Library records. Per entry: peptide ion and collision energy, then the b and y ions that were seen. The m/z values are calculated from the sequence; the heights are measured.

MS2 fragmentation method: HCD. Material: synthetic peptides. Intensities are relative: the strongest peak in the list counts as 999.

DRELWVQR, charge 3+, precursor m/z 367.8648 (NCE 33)
175.119 552 = y1 | 201.627 30 = y3++ | 272.135 295 = b2 | 303.178 795 = y2 | 350.674 17 = b5++ | 401.178 740 = b3 | 402.246 999 = y3 | 514.262 526 = b4 |
588.325 178 = y4 | 700.341 186 = b5

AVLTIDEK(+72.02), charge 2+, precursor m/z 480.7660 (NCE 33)
171.113 120 = b2 | 284.197 999 = b3 | 385.245 104 = b4 | 463.203 76 = y3 | 498.329 135 = b5

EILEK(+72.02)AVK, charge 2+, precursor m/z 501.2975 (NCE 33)
147.113 369 = y1 | 243.134 324 = b2 | 246.181 155 = y2 | 317.218 255 = y3 | 380.234 122 = y6++ | 517.334 565 = y4 | 646.377 746 = y5 | 759.461 999 = y6 |
872.545 34 = y7

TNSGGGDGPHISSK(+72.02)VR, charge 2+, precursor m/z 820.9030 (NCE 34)
175.119 408 = y1 | 216.098 179 = b2 | 274.187 81 = y2 | 303.130 78 = b3 | 474.303 43 = y3 | 498.285 44 = y8++ | 526.796 245 = y9++ | 561.336 164 = y4 |
584.309 54 = y10++ | 589.221 45 = b7 | 612.820 113 = y11++ | 641.331 165 = y12++ | 648.367 999 = y5 | 669.842 129 = y13++ | 713.358 342 = y14++ | 761.452 326 = y6 |
770.379 104 = y15++ | 880.354 229 = b10 | 898.510 166 = y7 | 993.438 77 = b11 | 995.563 312 = y8 | 1052.585 549 = y9 | 1167.612 51 = y10 | 1224.633 102 = y11 |
1281.655 62 = y12 | 1338.676 121 = y13 | 1425.708 152 = y14

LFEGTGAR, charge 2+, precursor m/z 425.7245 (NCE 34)
175.119 401 = y1 | 246.156 27 = y2 | 261.160 110 = b2 | 303.178 90 = y3 | 404.225 83 = y4 | 461.247 609 = y5 | 548.271 10 = b5 | 590.289 999 = y6 |
676.330 47 = b7 | 737.358 438 = y7